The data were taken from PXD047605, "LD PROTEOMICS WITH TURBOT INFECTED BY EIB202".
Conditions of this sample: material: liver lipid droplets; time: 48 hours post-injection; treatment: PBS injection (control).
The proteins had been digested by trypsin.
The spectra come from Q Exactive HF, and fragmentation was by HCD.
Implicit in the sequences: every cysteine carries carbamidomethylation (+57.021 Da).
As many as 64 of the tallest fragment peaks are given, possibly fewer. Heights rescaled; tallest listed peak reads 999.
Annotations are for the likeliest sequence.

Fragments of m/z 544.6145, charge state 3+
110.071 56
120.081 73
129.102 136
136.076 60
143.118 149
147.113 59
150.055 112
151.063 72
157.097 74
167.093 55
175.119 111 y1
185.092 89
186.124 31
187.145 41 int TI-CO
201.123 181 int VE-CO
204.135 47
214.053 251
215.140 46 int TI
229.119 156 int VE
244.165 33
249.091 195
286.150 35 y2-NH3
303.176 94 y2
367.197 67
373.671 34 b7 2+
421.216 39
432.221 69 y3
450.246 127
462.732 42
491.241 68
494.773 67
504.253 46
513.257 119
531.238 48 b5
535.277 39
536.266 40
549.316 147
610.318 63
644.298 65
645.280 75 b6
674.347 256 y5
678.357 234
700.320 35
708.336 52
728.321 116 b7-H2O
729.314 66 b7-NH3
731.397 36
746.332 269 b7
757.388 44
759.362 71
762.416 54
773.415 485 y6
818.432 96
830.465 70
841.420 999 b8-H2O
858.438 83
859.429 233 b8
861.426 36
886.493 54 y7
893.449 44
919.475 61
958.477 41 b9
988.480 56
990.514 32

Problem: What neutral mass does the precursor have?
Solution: It comes to 1630.822 Da, via (m/z − 1.00728) × 3.

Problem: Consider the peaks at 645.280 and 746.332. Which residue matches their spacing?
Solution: The distance between the peaks is 101.052, which fits the residue mass of threonine (T), 101.048.

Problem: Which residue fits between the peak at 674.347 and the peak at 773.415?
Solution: Gap 99.068: valine (V), residue mass 99.068.

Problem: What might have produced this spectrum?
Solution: KEASDNTIVELEQR
How sure: 0.99
Not ruled out: none

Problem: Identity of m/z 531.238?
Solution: That's b5 at m/z 531.238, in other words the first 5 residues (KEASD), charge 1+.

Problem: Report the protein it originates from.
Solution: Putative ribosome-binding protein 1-like (SMAX5B_016845, A0A2U9CDR0), residues 721 to 734 (not unique: other genes encoding it, 2).